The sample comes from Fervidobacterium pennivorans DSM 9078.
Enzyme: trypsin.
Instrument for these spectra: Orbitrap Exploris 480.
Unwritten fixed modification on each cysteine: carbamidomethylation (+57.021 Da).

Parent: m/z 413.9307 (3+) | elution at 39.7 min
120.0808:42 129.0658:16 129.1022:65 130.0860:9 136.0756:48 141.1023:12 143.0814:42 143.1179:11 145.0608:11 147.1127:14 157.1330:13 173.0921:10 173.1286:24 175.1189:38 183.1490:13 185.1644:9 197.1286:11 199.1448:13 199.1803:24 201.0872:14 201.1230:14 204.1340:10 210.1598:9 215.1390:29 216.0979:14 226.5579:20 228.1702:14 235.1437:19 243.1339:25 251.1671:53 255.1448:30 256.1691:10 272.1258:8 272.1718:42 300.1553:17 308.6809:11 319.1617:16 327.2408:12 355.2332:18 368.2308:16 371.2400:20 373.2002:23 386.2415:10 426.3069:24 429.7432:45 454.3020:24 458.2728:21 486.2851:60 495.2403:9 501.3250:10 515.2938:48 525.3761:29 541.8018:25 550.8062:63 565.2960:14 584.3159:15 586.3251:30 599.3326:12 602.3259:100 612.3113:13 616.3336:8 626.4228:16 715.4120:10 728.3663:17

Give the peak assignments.
602.3259 y6 | 515.2938 y5 | 272.1718 y2 | 175.1189 y1 | 255.1448 y2-NH3 | 525.3761 b5 | 426.3069 b4 | 458.2728 y4 | 371.2400 y3 | 584.3159 y6-H2O | 228.1702 b2 | 327.2408 b3 | 715.4120 y7 | 210.1598 b2-H2O

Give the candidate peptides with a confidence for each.
#1 VKVVVISGSVPR (prob. 99%)

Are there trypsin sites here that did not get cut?
The missed-cleavage count is 1, with no cut after K2.

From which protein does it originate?
Fructose-1-phosphate kinase/fructose-6-phosphate kinase (Ferpe_1080, H9UCE2), residues 135 to 146.